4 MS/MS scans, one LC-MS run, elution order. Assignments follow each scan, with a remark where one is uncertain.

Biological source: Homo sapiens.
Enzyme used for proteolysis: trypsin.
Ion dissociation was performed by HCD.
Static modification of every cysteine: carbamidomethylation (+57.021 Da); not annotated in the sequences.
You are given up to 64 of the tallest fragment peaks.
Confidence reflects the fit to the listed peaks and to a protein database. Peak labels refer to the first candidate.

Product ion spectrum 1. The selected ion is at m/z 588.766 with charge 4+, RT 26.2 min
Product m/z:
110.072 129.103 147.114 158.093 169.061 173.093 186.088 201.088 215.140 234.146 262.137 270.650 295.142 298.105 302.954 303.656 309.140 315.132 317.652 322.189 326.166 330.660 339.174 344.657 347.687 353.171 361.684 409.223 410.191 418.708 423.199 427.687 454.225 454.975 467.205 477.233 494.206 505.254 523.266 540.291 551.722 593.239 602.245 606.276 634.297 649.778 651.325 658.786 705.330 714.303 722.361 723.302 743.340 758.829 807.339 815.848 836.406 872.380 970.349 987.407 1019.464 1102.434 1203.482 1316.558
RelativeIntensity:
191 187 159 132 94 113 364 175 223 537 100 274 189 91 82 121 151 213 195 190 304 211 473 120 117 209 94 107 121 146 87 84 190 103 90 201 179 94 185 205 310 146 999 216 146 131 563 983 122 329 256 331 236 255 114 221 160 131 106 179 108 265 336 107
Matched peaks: 110.07 = imm H, 129.10 = y1-H2O, 147.11 = y1, 158.09 = int AN-CO, 173.09 = y3-H2O++, 186.09 = int AN, 201.09 = int AE, 215.14 = int LT, 234.15 = y2, 262.14 = b5++, 315.13 = int NAE, 317.65 = b6-NH3++, 322.19 = b3, 326.17 = b6++, 353.17 = b7-NH3++, 361.68 = b7++, 409.22 = b4, 410.19 = b8-NH3++, 418.71 = b8++, 427.69 = y7-H2O++, 454.23 = b9++, 467.21 = int HSNQ, 477.23 = y4, 494.21 = y8++, 505.25 = b5-H2O, 523.27 = b5, 551.72 = y9++, 593.24 = y10-H2O++, 602.25 = y10++, 606.28 = y5, 634.30 = b6-NH3, 649.78 = y11-H2O++, 651.33 = b6, 658.79 = y11++, 705.33 = b7-NH3, 714.30 = y12-H2O++, 722.36 = b7, 723.30 = y12++, 743.34 = y6, 758.83 = y13++, 807.34 = y14-NH3++, 815.85 = y14++, 836.41 = b8, 872.38 = y7, 987.41 = y8, 1019.46 = b10-NH3, 1102.43 = y9, 1203.48 = y10, 1316.56 = y11
Sequences that fit:
1. ALHSNQANAELTDDEHENESK | 0.99
PTMs: none; Intensity explained: 83%

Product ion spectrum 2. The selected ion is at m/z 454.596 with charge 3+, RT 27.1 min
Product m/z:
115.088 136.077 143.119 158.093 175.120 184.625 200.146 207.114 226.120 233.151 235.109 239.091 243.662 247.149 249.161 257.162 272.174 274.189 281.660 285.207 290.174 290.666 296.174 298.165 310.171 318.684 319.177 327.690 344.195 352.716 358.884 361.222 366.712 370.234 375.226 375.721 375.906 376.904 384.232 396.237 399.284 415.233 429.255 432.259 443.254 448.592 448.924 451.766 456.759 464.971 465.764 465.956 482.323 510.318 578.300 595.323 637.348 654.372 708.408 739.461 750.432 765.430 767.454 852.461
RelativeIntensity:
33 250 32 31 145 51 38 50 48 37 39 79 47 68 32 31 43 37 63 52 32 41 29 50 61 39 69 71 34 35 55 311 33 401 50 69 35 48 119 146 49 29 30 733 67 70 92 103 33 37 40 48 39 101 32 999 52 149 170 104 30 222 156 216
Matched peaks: 136.08 = imm Y, 158.09 = y1-NH3, 175.12 = y1, 207.11 = int YA-CO, 226.12 = int PQ, 235.11 = int YA, 247.15 = b4-NH3++, 257.16 = y2-NH3, 274.19 = y2, 285.21 = b2, 290.17 = b5-H2O++, 290.67 = b5-NH3++, 298.17 = y5++, 318.68 = b6-H2O++, 319.18 = b6-NH3++, 327.69 = b6++, 344.20 = y3-NH3, 361.22 = y3, 375.23 = b7-H2O++, 375.72 = b7-NH3++, 384.23 = b7++, 415.23 = y4-NH3, 432.26 = y4, 448.59 = precursor-H2O+++, 448.92 = precursor-NH3+++, 456.76 = b8-H2O++, 465.76 = b8++, 482.32 = a4, 510.32 = b4, 578.30 = y5-NH3, 595.32 = y5, 637.35 = b6-NH3, 654.37 = b6, 708.41 = y6, 739.46 = a7, 750.43 = b7-NH3, 765.43 = y7, 767.45 = b7, 852.46 = y8
Sequences that fit:
1. RKPQSGLYASVR | 0.99
PTMs: none; Intensity explained: 75%

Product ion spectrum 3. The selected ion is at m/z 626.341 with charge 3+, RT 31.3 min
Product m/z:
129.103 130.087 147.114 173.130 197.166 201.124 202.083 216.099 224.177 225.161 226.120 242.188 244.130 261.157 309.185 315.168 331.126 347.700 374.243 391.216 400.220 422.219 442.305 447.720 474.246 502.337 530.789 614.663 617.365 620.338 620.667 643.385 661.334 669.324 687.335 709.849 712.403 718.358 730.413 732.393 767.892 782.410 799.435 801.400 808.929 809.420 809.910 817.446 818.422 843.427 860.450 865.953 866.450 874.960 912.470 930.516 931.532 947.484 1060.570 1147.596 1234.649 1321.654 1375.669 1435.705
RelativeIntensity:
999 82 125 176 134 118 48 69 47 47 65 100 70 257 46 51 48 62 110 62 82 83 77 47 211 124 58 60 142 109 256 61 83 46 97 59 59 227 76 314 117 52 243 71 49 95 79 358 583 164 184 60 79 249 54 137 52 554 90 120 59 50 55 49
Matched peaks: 129.10 = y1-H2O, 130.09 = y1-NH3, 147.11 = y1, 173.13 = int TV-CO, 201.12 = int TV, 202.08 = int NS, 216.10 = int SQ, 224.18 = b2-H2O, 225.16 = b2-NH3, 242.19 = b2, 244.13 = y2-NH3, 261.16 = y2, 309.19 = y5++, 315.17 = int TVN, 331.13 = int SQD, 374.24 = y3, 400.22 = b8-H2O++, 422.22 = y7-NH3++, 442.31 = b4, 474.25 = y8++, 502.34 = y4, 530.79 = y9++, 617.37 = y5, 620.34 = precursor-H2O+++, 620.67 = precursor-NH3+++, 643.39 = b6, 661.33 = y12++, 709.85 = y13-NH3++, 712.40 = b7-H2O, 718.36 = y13++, 730.41 = b7, 732.39 = y6, 767.89 = y14++, 799.44 = b8-H2O, 808.93 = b15++, 809.42 = y15-H2O++, 809.91 = y15-NH3++, 817.45 = b8, 818.42 = y15++, 843.43 = y7-NH3, 860.45 = y7, 865.95 = b16++, 866.45 = y16-NH3++, 874.96 = y16++, 947.48 = y8, 1060.57 = y9, 1147.60 = y10, 1321.65 = y12, 1375.67 = b13, 1435.71 = y13
Sequences that fit:
1. KITVNSSSLSQDDKINK | 0.99
PTMs: none; Intensity explained: 88%

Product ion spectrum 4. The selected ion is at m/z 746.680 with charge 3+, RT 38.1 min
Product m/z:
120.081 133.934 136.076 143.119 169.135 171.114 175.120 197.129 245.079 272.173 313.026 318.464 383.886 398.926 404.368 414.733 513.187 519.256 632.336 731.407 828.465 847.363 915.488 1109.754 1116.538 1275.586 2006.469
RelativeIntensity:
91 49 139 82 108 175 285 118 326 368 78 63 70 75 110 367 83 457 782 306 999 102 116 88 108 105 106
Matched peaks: 136.08 = imm Y, 143.12 = a2, 169.14 = int PV-CO, 171.11 = b2, 175.12 = y1, 197.13 = int PV, 245.08 = int DE, 414.73 = y7++, 519.26 = y4, 632.34 = y5, 731.41 = y6, 828.47 = y7, 847.36 = b8-NH3, 915.49 = y8
Sequences that fit:
1. AVYDEQGTVDEDSPVLTQDR via the M+1 peak | 0.75
2. AVYDEQ(deam)GTVDEDSPVLTQDR | 0.10
The extra dalton could be deamidation or an isotope peak.